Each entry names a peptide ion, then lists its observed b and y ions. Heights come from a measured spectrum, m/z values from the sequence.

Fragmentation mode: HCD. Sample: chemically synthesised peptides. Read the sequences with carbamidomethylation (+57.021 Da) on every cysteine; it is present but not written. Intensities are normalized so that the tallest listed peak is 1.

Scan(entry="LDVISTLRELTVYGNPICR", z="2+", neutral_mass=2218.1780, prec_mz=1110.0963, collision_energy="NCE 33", mz_array=np.array([175.119,229.118,328.187,545.286,716.351,795.925,879.414,889.965,898.536,978.483,996.041,1027.578,1079.530,1140.662,1192.614,1241.710,1321.657,1340.778,1674.906]), intensity_array=np.array([0.079,0.010,0.063,0.068,0.045,0.016,0.061,0.014,0.018,0.034,1.000,0.020,0.067,0.013,0.054,0.019,0.047,0.052,0.057]), ion=["y1","b2","b3","y4","y6","y13²⁺","y7","y15²⁺","b8","y8","y17²⁺","b9","y9","b10","y10","b11","y11","b12","b15"])

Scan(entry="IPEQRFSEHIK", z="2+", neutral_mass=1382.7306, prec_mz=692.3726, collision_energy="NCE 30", mz_array=np.array([147.113,260.197,386.211,397.256,522.783,562.778,619.320,635.831,987.489,1124.548,1173.601]), intensity_array=np.array([0.148,0.174,0.123,0.044,0.200,1.000,0.361,0.684,0.277,0.271,0.040]), ion=["y1","y2","b6²⁺","y3","y8²⁺","b9²⁺","b10²⁺","y10²⁺","b8","b9","y9"])

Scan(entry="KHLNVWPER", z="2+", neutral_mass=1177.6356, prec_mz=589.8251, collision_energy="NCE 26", mz_array=np.array([175.119,266.161,304.162,379.245,401.214,525.778,587.294,592.357,686.362,778.436,800.405,913.489,1004.531,1050.548]), intensity_array=np.array([0.071,0.111,0.007,0.072,0.094,1.000,0.170,0.046,0.055,0.048,0.256,0.433,0.027,0.094]), ion=["y1","b2","y2","b3","y3","y8²⁺","y4","b5","y5","b6","y6","y7","b8","y8"])

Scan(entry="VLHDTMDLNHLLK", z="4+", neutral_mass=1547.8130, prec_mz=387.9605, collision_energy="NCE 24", mz_array=np.array([147.113,175.613,213.160,233.126,246.494,255.674,260.197,283.650,312.695,328.516,349.171,350.219,362.199,369.237,373.281,392.854,406.684,426.751,446.227,465.246,483.922,492.271,510.340,542.795,566.293,588.777,600.308,624.383,645.319,668.838,697.334,737.467,812.361,852.494,983.534,1039.488,1084.582]), intensity_array=np.array([0.212,0.018,0.012,0.061,0.004,0.052,0.113,0.039,0.072,0.005,0.004,0.057,0.005,0.209,0.085,0.007,0.025,0.468,0.478,0.076,1.000,0.122,0.106,0.066,0.192,0.034,0.235,0.217,0.006,0.098,0.013,0.065,0.035,0.110,0.027,0.010,0.006]), ion=["y1","b3²⁺","b2","b4²⁺","y6³⁺","y4²⁺","y2","b5²⁺","y5²⁺","y8³⁺","b6²⁺","b3","y9³⁺","y6²⁺","y3","b10³⁺","b7²⁺","y7²⁺","y11³⁺","b4","y12³⁺","y8²⁺","y4","y9²⁺","b5","b10²⁺","y10²⁺","y5","b11²⁺","y11²⁺","b6","y6","b7","y7","y8","b9","y9"])

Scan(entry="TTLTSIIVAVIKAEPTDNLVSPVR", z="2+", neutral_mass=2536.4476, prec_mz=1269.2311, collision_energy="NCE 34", mz_array=np.array([175.119,203.103,316.187,371.240,417.234,458.272,504.266,617.350,713.388,730.435,769.930,784.468,829.503,900.540,1097.595,1226.638,1297.675,1311.825,1425.770,1440.867,1538.854,1637.922,1708.959,1808.028,1921.112]), intensity_array=np.array([0.279,0.085,0.086,0.106,0.200,0.196,0.145,0.353,0.211,0.188,0.101,0.971,0.131,0.216,1.000,0.430,0.843,0.084,0.845,0.076,0.883,0.357,0.548,0.435,0.295]), ion=["y1","b2","b3","y3","b4","y4","b5","b6","y13²⁺","b7","y14²⁺","y7","b8","b9","y10","y11","y12","b13","y13","b14","y14","y15","y16","y17","y18"])

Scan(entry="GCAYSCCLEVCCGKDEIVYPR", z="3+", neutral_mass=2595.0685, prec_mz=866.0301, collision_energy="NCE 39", mz_array=np.array([175.119,218.059,272.172,289.096,435.235,534.303,618.806,647.388,698.821,776.430,891.457,949.434,1076.573,1236.604,1396.635,1495.703,1624.746,1737.830]), intensity_array=np.array([0.502,1.000,0.726,0.534,0.477,0.385,0.095,0.378,0.137,0.804,0.435,0.096,0.447,0.320,0.702,0.320,0.206,0.080]), ion=["y1","b2","y2","b3","y3","y4","y10²⁺","y5","y11²⁺","y6","y7","y15²⁺","y9","y10","y11","y12","y13","y14"])

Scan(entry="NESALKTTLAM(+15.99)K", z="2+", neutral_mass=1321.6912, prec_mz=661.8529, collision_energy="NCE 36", mz_array=np.array([147.113,244.093,294.148,331.125,365.185,402.162,404.733,461.276,478.269,496.794,515.246,540.310,579.317,604.831,643.341,680.365,808.460,845.436,921.544,958.520,992.581,1029.557,1079.613]), intensity_array=np.array([0.336,1.000,0.362,0.234,0.252,0.206,0.045,0.030,0.125,0.027,0.098,0.116,0.159,0.056,0.036,0.337,0.303,0.072,0.137,0.046,0.108,0.055,0.165]), ion=["y1","b2","y2","b3","y3","b4","y7²⁺","y8²⁺","y4","y9²⁺","b5","y10²⁺","y5","y11²⁺","b6","y6","y7","b8","y8","b9","y9","b10","y10"])

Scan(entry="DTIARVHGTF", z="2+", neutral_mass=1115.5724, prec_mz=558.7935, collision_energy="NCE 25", mz_array=np.array([166.086,217.082,267.134,324.155,330.166,397.219,401.203,425.730,450.756,461.214,476.254,501.280,557.304,560.283,656.373,716.384,787.421,793.432,850.453,900.505]), intensity_array=np.array([0.183,0.130,0.115,0.091,0.041,0.293,0.035,0.366,0.214,0.172,1.000,0.304,0.078,0.044,0.252,0.129,0.377,0.528,0.170,0.219]), ion=["y1","b2","y2","y3","b3","b7²⁺","b4","b8²⁺","y8²⁺","y4","b9²⁺","y9²⁺","b5","y5","b6","y6","y7","b7","b8","y8"])

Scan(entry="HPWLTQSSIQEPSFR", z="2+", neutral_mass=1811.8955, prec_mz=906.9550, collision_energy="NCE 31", mz_array=np.array([175.119,235.119,322.187,421.198,506.272,534.282,635.315,640.318,763.373,763.389,838.426,876.457,937.453,963.489,1050.521,1050.537,1178.580,1178.595,1279.628,1307.638,1392.712,1578.791,1675.844]), intensity_array=np.array([0.102,1.000,0.023,0.044,0.488,0.047,0.073,0.008,0.113,0.113,0.154,0.062,0.010,0.116,0.217,0.217,0.182,0.182,0.461,0.023,0.646,0.683,0.158]), ion=["y1","b2","y2","b3","y4","b4","y5","y11²⁺","y6","b6","y14²⁺","y7","b8","y8","y9","b9","y10","b10","y11","b11","y12","y13","y14"])

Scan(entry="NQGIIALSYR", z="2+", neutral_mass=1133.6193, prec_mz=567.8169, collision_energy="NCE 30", mz_array=np.array([175.119,243.109,300.130,338.182,413.214,425.214,510.795,538.298,609.336,722.420,835.504,892.525]), intensity_array=np.array([0.085,0.440,0.287,0.041,0.111,0.139,0.012,0.164,0.435,0.778,0.167,1.000]), ion=["y1","b2","b3","y2","b4","y3","y9²⁺","y4","y5","y6","y7","y8"])